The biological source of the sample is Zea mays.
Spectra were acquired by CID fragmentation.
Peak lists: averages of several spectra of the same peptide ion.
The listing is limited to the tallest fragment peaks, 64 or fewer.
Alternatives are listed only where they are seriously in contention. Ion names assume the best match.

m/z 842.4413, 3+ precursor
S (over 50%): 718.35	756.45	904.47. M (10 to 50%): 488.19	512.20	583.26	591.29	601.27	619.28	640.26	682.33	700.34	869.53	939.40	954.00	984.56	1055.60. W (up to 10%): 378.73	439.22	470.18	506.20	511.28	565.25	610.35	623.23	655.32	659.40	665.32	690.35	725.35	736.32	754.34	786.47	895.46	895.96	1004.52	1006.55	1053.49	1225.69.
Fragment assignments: y7+ (659.40), y8+ (756.45), y8++ (378.73), y9+ (869.53), y10+ (984.56), y11+ (1055.60), y13+ (1225.69), y19++ (904.47), y20++ (954.00), b5+ (506.20), b6+ (619.28), b7+ (718.35), y19-H2O++ (895.46), b5-H2O+ (488.19), b6-H2O+ (601.27), b7-H2O+ (700.34), a6+ (591.29), a7+ (690.35), int. PATVAA (511.28), int. PGNQD (512.20)
Putative peptide: SSTETLVPGNQDAGLADLPATVAAVK, probability 90%
Mods: none | Molecular formula: C108H181N29O40 | Explained intensity: 72% | Cleavages seen: 9 of 25 | Order not shown by the fragments: S1-T5, P8-A13, G14-L15, A20-K26